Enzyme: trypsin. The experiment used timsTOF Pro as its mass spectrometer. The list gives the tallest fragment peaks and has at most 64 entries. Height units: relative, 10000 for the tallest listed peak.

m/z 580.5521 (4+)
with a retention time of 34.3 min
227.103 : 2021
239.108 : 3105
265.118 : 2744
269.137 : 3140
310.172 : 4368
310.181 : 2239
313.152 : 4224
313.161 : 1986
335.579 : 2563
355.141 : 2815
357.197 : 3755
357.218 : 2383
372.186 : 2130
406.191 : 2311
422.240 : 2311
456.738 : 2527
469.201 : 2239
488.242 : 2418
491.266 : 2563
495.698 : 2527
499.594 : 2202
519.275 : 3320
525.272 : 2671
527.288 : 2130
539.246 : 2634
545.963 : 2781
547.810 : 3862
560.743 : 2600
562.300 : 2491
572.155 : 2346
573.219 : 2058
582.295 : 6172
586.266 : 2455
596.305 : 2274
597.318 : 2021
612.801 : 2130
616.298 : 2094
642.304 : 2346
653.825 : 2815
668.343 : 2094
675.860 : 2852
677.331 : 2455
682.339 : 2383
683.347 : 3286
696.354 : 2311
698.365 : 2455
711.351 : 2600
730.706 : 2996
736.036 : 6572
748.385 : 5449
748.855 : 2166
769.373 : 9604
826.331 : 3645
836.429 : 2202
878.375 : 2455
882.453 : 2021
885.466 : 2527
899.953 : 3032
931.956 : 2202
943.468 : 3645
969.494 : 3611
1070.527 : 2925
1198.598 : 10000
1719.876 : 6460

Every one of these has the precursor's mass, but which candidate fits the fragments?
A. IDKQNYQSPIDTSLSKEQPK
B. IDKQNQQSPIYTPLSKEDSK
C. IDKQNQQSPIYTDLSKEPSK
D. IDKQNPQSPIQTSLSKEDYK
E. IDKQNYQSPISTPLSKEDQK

D (IDKQNPQSPIQTSLSKEDYK). Counting the matched b and y ions gives 2 for A, 2 for B, 2 for C, 11 for D and 3 for E.

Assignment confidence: confident, 99%
Assignments:
310.172  y2
682.339  y5
769.373  y6
882.453  y7
969.494  y8
1070.527  y9
1198.598  y10
748.385  y13^2+
736.036  y19^3+
357.218  b3
675.860  b12^2+
696.354  y12-NH3^2+
582.295  b5-NH3
313.152  internal PQS
372.186  internal DKQ